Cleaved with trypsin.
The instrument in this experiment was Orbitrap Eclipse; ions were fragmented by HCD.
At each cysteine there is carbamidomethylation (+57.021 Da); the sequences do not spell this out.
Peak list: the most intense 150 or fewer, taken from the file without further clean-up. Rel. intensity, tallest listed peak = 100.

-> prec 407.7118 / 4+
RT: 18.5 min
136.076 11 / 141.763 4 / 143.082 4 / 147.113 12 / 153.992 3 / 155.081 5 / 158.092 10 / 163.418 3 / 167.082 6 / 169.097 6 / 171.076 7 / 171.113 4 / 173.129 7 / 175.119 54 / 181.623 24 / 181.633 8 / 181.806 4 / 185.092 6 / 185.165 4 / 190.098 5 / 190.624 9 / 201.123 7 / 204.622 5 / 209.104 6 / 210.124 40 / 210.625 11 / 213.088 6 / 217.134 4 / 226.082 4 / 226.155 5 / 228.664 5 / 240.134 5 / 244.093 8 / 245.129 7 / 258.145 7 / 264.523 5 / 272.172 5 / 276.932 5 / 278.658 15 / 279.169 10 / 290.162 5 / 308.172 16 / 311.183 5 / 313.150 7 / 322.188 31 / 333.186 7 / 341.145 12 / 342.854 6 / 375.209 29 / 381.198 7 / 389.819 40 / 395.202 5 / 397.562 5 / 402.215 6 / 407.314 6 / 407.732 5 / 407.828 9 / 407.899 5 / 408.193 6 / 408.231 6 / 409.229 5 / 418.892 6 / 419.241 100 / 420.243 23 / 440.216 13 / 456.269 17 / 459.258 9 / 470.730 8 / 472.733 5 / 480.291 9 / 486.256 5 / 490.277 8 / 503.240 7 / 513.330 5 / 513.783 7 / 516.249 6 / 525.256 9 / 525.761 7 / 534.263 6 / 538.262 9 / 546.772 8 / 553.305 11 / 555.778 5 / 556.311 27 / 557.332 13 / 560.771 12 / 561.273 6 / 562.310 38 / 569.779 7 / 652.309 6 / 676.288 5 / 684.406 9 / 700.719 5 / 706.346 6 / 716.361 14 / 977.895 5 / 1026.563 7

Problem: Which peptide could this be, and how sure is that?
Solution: VAHSDKPGSTSAAPFR
How sure: 99%

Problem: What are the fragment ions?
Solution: y(1) (175.12); y(2) (322.19); y(3) (419.24); y(3)++ (210.12); y(4) (490.28); b(2) (171.11); b(3) (308.17); b(4) (395.20); b(9)++ (440.22); b(11)++ (534.26); b(12)++ (569.78); y(1)-NH3 (158.09); y(3)-NH3 (402.22); b(3)-H2O (290.16); b(11)-H2O++ (525.26); b(12)-H2O++ (560.77); int. AAP (240.13); y(3)++ M+1 (210.63); y(3) M+1 (420.24); b(11)-H2O++ M+1 (525.76); b(12)-H2O++ M+1 (561.27)

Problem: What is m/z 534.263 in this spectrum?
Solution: m/z 534.263 represents b(11)++, namely the first 11 residues (VAHSDKPGSTS), charge 2+.